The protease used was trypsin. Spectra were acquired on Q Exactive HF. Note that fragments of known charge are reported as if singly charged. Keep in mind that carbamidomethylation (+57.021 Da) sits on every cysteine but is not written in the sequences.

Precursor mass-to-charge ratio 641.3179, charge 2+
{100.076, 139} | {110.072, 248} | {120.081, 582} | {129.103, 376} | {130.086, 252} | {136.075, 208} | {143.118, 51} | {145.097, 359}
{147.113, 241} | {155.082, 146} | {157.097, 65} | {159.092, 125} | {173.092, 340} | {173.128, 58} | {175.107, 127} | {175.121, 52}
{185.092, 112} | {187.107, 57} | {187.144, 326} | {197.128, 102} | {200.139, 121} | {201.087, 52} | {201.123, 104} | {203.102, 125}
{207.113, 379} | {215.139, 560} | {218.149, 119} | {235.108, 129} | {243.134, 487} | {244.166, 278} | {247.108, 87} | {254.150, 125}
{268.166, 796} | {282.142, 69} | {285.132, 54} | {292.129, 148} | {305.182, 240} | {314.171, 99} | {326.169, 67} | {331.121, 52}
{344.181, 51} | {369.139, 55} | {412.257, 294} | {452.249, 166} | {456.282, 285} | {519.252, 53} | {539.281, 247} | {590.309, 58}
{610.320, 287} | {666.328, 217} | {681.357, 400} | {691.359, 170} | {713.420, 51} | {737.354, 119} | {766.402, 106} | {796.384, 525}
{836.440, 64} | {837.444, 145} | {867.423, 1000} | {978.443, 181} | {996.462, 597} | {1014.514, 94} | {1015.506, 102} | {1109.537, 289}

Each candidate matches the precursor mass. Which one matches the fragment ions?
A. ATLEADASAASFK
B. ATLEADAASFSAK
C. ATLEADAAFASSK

B

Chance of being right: 99%
Fragment assignments:
  120.081 Imm-F
  129.103 y1-H2O
  130.086 y1-NH3
  145.097 a2
  147.113 y1
  155.082 b2-H2O
  173.092 b2
  187.144 internal TL-CO
  197.128 internal TL-H2O
  200.139 y2-H2O
  201.087 internal EA
  201.123 y2-NH3
  207.113 internal SF-CO
  215.139 internal TL
  218.149 y2
  235.108 internal SF
  243.134 internal LE
  268.166 b3-H2O
  305.182 y3
  314.171 internal LEA
  326.169 internal TLE-H2O
  344.181 internal TLE
  452.249 y4
  539.281 y5
  610.320 y6
  681.357 y7
  796.384 y8
  867.423 y9
  978.443 y10-H2O
  996.462 y10
  1109.537 y11